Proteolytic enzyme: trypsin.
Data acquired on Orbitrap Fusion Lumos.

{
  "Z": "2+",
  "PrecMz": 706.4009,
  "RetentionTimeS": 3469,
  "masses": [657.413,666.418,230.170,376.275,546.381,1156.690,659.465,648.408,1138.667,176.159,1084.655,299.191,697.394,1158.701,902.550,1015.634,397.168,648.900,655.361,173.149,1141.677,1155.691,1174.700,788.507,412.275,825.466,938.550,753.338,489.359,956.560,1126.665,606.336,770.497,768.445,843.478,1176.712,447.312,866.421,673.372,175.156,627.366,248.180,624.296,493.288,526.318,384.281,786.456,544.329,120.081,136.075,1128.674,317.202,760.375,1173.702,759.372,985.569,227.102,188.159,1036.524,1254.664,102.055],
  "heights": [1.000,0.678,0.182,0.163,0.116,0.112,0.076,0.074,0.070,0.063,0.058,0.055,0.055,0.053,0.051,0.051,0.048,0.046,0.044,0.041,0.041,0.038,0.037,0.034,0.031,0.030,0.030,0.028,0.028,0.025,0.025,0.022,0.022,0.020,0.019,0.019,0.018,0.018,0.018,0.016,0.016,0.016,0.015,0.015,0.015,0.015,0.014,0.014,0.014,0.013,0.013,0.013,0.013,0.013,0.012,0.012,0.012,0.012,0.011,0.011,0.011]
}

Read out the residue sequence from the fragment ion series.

Neutral mass 1410.787 Da (precursor m/z 706.4009, 2+).

y ladder, starting at 19.018 for water plus a proton, read from the C-terminus:
y1 376.275: +357.257 = K(+229.16)
y2 489.359: +113.084 = L/I
y3 546.381: +57.022 = G
y4 659.465: +113.084 = L/I
y5 788.507: +129.042 = E
y6 902.550: +114.043 = N
y7 1015.634: +113.084 = L/I
Delta (MH+ - last y): 396.16 = S(+79.97) with the terminal +229.16

Take a proton (1.007) as the start and read the b series from the N-terminus:
b1 397.168: +396.161 = S(+79.97) with the terminal +229.16
b3 624.296: +227.128 = a mass that would fit A + R, or L/I + N, or Q + V
b4 753.338: +129.042 = E
b5 866.421: +113.083 = L/I
b7 1036.524: +170.103 = a mass that would fit A + V, or G + L/I
MH+ - H2O - last b ion: 357.26 = K(+229.16)

The peptide in the match is (tmt)-S(ph)LNELGIK(tmt), at 1410.789 Da by calculation. Note that the steps do not separate L from I.

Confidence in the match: secure
Marked peaks: 376.28 [y1], 489.36 [y2], 546.38 [y3], 659.47 [y4], 788.51 [y5], 902.55 [y6], 1015.63 [y7], 397.17 [b1], 624.30 [b3], 753.34 [b4], 866.42 [b5], 1036.52 [b7], 770.50 [y5-H2O], 412.28 [b2-H3PO4], 526.32 [b3-H3PO4], 655.36 [b4-H3PO4], 768.45 [b5-H3PO4], 825.47 [b6-H3PO4], 938.55 [b7-H3PO4], 657.41 [p-H3PO4^2+], 697.39 [p-H2O^2+], 102.06 [immonium E], 230.17 [intact tag]